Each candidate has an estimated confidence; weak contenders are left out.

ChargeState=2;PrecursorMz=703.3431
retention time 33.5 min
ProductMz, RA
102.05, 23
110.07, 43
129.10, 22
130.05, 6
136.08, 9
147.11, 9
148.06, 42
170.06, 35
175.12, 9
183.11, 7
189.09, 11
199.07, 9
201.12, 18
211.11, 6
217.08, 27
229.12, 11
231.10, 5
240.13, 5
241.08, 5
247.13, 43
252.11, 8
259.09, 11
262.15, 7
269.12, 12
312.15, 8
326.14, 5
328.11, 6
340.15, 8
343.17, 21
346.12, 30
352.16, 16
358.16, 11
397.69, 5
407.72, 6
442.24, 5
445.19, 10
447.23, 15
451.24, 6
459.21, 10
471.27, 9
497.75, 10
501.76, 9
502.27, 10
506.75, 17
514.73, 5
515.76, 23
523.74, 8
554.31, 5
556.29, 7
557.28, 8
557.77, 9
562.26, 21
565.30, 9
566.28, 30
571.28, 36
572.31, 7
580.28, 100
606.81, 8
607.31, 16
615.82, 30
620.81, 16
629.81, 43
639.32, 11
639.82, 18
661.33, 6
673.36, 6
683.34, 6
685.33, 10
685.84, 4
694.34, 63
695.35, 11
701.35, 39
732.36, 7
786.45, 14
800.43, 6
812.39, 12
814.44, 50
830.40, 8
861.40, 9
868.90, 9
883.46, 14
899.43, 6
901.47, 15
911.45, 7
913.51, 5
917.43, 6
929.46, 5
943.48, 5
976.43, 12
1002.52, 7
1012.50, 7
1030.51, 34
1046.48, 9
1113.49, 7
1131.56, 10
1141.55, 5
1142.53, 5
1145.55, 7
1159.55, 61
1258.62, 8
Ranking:
- RADKTELSEEVE 99%
Elemental formula: C57H96N16O25; Monoisotopic mass: 1404.6733 Da; Precursor error: -1.1 ppm; Intensity explained: 62%; Source protein: Sigma-54 modulation protein, putative (VC_0706, Q9KU23); Taxon: Vibrio cholerae; Precursor neutral mass: 1404.672 Da; Residues whose order the peaks leave open: R1-D3
Ion assignments: {"580.28": "b10++", "694.34": "parent-H2O++", "1159.55": "b10+", "814.44": "b7+", "247.13": "y2+", "629.81": "b11++", "148.06": "y1+", "701.35": "b6+", "571.28": "b10-H2O++", "1030.51": "b9+", "346.12": "int(SEE)", "217.08": "int(SE)", "102.05": "immonium E", "515.76": "b9++", "343.17": "b3+", "201.12": "int(LS)", "506.75": "b9-H2O++", "620.81": "b11-H2O++", "901.47": "b8+", "786.45": "a7+", "883.46": "b8-H2O+", "229.12": "y2-H2O+", "358.16": "y3-H2O+", "259.09": "int(EE)", "189.09": "int(SE-CO)", "1131.56": "a10+", "445.19": "int(SEEV)", "459.21": "int(ELSE)", "199.07": "int(SE-H2O)", "471.27": "b4+", "1046.48": "y9-NH3+", "1258.62": "b11+", "572.31": "b5+", "1002.52": "a9+", "183.11": "int(LS-H2O)", "1012.50": "b9-H2O+", "328.11": "int(SEE-H2O)", "673.36": "a6+", "451.24": "b8++", "130.05": "y1-H2O+", "407.72": "b7++", "683.34": "b6-H2O+", "554.31": "b5-H2O+", "231.10": "int(TE)", "241.08": "int(EE-H2O)", "326.14": "b3-NH3+", "442.24": "b8-H2O++", "1141.55": "b10-H2O+", "1142.53": "b10-NH3+"}

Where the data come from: The sample material stems from Vibrio cholerae O1 biovar El Tor str. N16961. Co-immunoprecipitation proteomics to identify proteins binding the small protein VcdP in Vibrio cholerae. Wild-type cells carrying an empty vector control or a SPA-tagged VcdP over-expression plasmid were pulled down with anti-FLAG antibody, in three replicates each. Recorded for this sample: material: cell lysate immunoprecipitate; genotype: wild type with SPA-tagged vcdP over-expression plasmid; treatment: anti-FLAG pull-down; medium: LB; time: mid-log phase. The peptides result from digestion with trypsin. Mass spectrometer: Q Exactive Plus. Fragmentation method: HCD.